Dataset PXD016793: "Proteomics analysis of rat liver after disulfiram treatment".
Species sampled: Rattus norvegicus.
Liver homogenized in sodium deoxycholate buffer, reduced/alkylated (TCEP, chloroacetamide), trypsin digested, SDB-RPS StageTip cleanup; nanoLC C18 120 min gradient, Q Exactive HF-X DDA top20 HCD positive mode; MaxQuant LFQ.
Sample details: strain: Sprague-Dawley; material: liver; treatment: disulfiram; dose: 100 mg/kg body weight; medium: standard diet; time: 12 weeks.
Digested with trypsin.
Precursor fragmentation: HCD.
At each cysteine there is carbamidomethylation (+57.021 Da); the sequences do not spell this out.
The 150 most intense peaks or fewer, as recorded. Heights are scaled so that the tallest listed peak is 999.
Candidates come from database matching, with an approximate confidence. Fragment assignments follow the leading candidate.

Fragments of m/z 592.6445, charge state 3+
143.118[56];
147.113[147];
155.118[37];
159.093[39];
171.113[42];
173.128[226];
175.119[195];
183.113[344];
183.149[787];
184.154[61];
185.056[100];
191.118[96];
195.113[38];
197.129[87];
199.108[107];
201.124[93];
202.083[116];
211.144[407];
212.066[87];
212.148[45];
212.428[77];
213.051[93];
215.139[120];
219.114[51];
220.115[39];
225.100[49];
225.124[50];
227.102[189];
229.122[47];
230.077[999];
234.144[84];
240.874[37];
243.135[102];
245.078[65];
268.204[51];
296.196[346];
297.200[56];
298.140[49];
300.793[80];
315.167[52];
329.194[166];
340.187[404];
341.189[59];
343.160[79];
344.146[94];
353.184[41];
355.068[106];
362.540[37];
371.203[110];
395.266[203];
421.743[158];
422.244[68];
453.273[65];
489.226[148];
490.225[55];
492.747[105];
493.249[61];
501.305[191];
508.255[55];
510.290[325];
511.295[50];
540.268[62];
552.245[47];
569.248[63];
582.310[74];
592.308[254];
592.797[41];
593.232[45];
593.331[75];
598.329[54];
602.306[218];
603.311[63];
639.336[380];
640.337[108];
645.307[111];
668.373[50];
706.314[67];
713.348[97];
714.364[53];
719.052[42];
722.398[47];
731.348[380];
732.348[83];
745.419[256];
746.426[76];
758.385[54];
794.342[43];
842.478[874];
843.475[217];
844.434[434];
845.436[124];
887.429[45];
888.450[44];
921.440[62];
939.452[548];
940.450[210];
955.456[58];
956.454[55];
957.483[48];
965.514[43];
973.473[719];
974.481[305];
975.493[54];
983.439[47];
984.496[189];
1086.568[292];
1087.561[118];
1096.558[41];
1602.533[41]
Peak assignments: 147.11 [y(1) +K] | 234.14 [y(2) +S] | 371.20 [y(3) +H] | 598.33 [y(5) +QV] | 713.35 [y(6) +D] | 939.45 [y(8) +PE] | 183.11 [b(2) +(+26)-VG] | 296.20 [b(3) +L] | 395.27 [b(4) +V] | 510.29 [b(5) +D] | 639.34 [b(6) +E] | 921.44 [y(8)-H2O] | 155.12 [a(2)] | 268.20 [a(3)] | 343.16 [internal-DQV] | 344.15 [internal-VDE] | 706.31 [internal-PEDQVH] | 297.20 [b(3) iso1] | 511.30 [b(5) iso1] | 640.34 [b(6) iso1] | 940.45 [y(8) iso1]
Peptide call: (+26)-VGLVDEVVPEDQVHSK
Probability: 90%
Other contenders: none close
Mass error: +0.9 ppm; Share of listed intensity explained: 22%; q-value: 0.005; Organism: Rattus norvegicus; Precursor neutral mass: 1774.912 Da; Residues the ladder does not order: V1-G2, P9-E10, Q12-V13